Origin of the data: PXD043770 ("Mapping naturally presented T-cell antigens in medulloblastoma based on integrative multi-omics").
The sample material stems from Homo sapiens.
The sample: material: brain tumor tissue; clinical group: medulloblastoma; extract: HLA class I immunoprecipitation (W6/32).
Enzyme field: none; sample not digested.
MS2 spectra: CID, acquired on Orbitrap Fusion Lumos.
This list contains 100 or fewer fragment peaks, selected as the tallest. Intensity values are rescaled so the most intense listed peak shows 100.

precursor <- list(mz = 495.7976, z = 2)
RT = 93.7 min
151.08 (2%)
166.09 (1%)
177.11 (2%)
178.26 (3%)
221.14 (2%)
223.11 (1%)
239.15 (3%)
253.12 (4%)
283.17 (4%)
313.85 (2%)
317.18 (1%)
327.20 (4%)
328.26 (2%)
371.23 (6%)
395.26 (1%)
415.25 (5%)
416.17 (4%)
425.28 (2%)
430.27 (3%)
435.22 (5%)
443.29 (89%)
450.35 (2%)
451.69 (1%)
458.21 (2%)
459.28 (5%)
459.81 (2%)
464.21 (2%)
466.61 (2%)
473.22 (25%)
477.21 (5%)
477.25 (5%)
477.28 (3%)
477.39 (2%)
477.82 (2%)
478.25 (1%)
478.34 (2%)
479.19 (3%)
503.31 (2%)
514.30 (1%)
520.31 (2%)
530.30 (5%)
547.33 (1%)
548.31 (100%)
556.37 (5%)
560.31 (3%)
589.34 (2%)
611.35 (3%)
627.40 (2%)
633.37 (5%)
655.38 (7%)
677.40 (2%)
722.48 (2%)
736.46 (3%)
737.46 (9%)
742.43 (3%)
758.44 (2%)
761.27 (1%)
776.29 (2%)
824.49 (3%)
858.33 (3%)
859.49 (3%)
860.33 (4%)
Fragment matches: 443.29: y_4, 556.37: y_5 +L, 627.40: y_6 +A, 435.22: b_4, 548.31: b_5 +L, 758.44: b_7 +PL, 859.49: b_8 +T, 425.28: y_4-18, 722.48: y_7-18, 530.30: b_5-18, 223.11: a_2, 520.31: a_5
Peptide call: SYIALPLTL
Confidence: firm, 99%
Mods: none
Theoretical neutral mass: 989.5797 Da
Matched intensity: 56%
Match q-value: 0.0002
Neutral mass: 989.581 Da
Residues whose order the peaks leave open: S1-I3, P6-L7